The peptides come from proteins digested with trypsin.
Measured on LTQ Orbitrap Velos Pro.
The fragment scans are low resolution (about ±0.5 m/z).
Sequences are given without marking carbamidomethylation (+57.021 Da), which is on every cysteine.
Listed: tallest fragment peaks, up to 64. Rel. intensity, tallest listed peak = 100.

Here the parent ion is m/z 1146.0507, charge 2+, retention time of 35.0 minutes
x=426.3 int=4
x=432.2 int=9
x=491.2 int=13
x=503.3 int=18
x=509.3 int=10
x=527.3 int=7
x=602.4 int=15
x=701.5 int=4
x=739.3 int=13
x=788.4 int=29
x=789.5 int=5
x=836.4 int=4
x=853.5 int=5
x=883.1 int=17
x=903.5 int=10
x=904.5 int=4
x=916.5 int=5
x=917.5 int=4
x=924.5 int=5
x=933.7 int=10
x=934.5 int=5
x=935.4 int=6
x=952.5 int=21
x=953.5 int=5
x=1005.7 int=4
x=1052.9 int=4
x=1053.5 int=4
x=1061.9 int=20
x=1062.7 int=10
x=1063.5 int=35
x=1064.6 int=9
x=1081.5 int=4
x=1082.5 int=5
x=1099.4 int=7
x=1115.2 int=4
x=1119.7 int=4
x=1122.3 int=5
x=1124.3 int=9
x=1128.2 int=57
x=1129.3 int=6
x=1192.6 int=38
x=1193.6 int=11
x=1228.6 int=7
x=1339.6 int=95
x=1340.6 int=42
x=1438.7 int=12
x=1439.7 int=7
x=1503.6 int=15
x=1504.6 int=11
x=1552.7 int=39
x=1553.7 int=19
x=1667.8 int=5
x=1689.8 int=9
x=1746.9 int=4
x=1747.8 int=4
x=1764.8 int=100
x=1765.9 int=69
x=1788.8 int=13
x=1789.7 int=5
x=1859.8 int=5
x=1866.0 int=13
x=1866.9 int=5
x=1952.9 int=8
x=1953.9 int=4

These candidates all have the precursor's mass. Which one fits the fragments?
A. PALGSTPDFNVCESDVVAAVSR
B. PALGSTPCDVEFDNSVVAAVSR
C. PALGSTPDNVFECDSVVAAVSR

The answer is C, PALGSTPDNVFECDSVVAAVSR. The number of matched b and y ions is 22 for A, 19 for B and 30 for C.

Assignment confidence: 99%
Interpreted peaks: 426.3 -> b5; 432.2 -> y4; 503.3 -> y5; 509.3 -> b6-H2O; 527.3 -> b6; 602.4 -> y6; 701.5 -> y7; 739.3 -> b8; 788.4 -> y8; 789.5 -> y8 M+1; 836.4 -> b9-NH3; 853.5 -> b9; 883.1 -> y16 2+; 903.5 -> y9; 904.5 -> y9 M+1; 924.5 -> a10; 933.7 -> y17 2+; 935.4 -> b10-NH3; 952.5 -> b10; 953.5 -> b10 M+1; 1005.7 -> y19 2+; 1061.9 -> y20 2+; 1063.5 -> y10; 1064.6 -> y10 M+1; 1081.5 -> b11-H2O; 1082.5 -> b11-NH3; 1099.4 -> b11; 1192.6 -> y11; 1193.6 -> y11 M+1; 1228.6 -> b12; 1339.6 -> y12; 1340.6 -> y12 M+1; 1438.7 -> y13; 1439.7 -> y13 M+1; 1503.6 -> b14; 1504.6 -> b14 M+1; 1552.7 -> y14; 1553.7 -> y14 M+1; 1667.8 -> y15; 1689.8 -> b16; 1746.9 -> y16-H2O; 1764.8 -> y16; 1765.9 -> y16 M+1; 1788.8 -> b17; 1789.7 -> b17 M+1; 1859.8 -> b18; 1866.0 -> y17; 1866.9 -> y17 M+1; 1952.9 -> y18; 1953.9 -> y18 M+1